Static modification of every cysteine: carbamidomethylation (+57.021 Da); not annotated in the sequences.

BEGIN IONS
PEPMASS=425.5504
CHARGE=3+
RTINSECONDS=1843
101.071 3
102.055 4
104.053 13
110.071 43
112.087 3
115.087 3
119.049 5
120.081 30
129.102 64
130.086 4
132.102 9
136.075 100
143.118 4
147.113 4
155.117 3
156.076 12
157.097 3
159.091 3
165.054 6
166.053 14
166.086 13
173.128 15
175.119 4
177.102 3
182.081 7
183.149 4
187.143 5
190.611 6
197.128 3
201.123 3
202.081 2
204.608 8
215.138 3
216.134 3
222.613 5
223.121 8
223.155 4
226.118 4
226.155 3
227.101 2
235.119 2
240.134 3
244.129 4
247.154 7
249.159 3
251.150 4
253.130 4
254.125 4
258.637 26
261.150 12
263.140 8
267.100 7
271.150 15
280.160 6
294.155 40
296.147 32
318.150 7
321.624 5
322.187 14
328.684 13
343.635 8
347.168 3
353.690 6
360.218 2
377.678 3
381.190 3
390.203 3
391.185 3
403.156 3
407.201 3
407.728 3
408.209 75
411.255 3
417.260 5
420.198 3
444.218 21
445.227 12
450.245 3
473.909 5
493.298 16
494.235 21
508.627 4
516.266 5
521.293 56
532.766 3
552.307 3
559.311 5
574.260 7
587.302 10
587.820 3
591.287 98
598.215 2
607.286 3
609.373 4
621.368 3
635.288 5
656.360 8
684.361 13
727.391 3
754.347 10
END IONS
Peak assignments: 166.086 y1; 322.187 y2; 494.235 y4; 591.287 y5; 296.147 y5²⁺; 754.347 y6; 377.678 y6²⁺; 271.150 b2; 408.209 b3; 204.608 b3²⁺; 521.293 b4; 261.150 b4²⁺; 684.361 b5; 574.260 y5-NH3; 254.125 b2-NH3; 390.203 b3-H2O; 391.185 b3-NH3; 493.298 a4; 656.360 a5; 223.155 int. HI-CO; 251.150 int. HI; 110.071 Imm-H; 112.087 Imm-R-NH3; 120.081 Imm-F; 136.075 Imm-Y
Shortlist: {"NRHIYPGDRF": "almost certain"}
Modified residues: none | Chemical formula: C57H83N19O15 | Calculated mass: 1273.6316 Da | Mass error: -1.7 ppm | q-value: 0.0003

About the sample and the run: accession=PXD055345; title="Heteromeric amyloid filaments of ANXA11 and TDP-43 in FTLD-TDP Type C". The analysed material came from Homo sapiens. Conditions of this sample: material: prefrontal cortex, sarkosyl-insoluble filament extract; clinical group: FTLD-TDP type C; extract: sarkosyl-insoluble, chymotrypsin digest; fraction: 3. For digestion, chymotrypsin was used. Acquisition details: instrument Q Exactive Plus, fragmentation HCD.